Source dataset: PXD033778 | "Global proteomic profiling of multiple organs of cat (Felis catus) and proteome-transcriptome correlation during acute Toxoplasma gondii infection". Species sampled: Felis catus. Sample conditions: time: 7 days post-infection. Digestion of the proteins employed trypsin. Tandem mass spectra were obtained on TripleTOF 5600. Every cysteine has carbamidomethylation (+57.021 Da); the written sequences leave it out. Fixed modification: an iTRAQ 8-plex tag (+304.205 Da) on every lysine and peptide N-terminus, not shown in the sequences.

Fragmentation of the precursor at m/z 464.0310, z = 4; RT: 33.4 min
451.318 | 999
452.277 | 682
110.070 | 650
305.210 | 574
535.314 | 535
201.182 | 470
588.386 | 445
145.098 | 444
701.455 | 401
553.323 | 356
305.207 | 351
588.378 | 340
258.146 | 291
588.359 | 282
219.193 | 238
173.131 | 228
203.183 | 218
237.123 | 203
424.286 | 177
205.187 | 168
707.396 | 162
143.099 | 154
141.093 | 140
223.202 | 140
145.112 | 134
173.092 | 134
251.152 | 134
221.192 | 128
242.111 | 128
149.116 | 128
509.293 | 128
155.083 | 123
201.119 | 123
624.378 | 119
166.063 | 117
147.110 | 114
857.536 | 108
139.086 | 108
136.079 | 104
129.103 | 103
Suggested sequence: FTATASLGVIHK (secure, 99%)
Mods: only the fixed ones
Monoisotopic mass: 1852.1032 Da
Intensity explained: 51%
Bond coverage: 7 of 11
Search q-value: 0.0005
Protein match: 26S proteasome non-ATPase regulatory subunit 1 (PSMD1, A0ABI7YI52)
Position in protein: 402-413
Taxon: Felis catus
Precursor neutral mass: 1852.095 Da
Order taken from the database: T4-L7, G8-V9
Labelled peaks: imm. H 110.070 | internal TA 173.092 | internal SL 201.119 | intact tag 305.210 | a1+ 424.286 | y1+ 451.318 | b1+ 452.277 | b2-H2O+ 535.314 | b2+ 553.323 | y2+ 588.378 | b3+ 624.378 | y3+ 701.455 | b4-H2O+ 707.396 | y5+ 857.536